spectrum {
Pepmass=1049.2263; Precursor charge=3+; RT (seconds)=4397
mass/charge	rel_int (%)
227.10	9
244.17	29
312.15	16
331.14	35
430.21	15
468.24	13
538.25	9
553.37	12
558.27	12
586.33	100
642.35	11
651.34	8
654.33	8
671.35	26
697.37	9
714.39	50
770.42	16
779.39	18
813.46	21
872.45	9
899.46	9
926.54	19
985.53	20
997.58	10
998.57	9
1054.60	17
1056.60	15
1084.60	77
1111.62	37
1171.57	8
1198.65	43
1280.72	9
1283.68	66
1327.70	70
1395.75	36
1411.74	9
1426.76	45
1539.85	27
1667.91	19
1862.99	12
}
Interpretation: SSTRTPELIVPVDPELQPSTSTEQPVIPK
Match probability: 90%
Modified residues: none; Molecular formula: C138H229N35O48; Calculated monoisotopic mass: 3144.6554 Da; Backbone bonds with an ion: 9 of 28; Species: Mus musculus; Residues the ladder does not order: S1-L8, P11-V12, P14-L16, P18-Q24, P25-I27, P28-K29
Annotation:
244.17  y2 +PK
553.37  y5 +PVI
1283.68  y12
642.35  y12 2+
1411.74  y13 +Q
872.45  b8
985.53  b9 +I
1084.60  b10 +V
1280.72  b12 +PV
1395.75  b13 +D
1862.99  b17
697.37  y13-H2O 2+
1426.76  y26-H2O 2+
1056.60  a10
312.15  internal PVD
468.24  internal PELQ
538.25  internal PVDPE
651.34  internal PVDPEL

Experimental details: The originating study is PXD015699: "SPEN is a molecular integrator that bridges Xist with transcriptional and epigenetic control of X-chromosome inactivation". organism=Mus musculus. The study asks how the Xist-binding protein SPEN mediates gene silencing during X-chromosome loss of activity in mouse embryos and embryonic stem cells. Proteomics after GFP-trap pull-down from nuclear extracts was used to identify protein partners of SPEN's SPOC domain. Recorded for this sample: material: nuclear extract; extract: GFP-trap immunoprecipitate. The protease used was trypsin. Data were collected with HCD fragmentation on Q Exactive HF-X.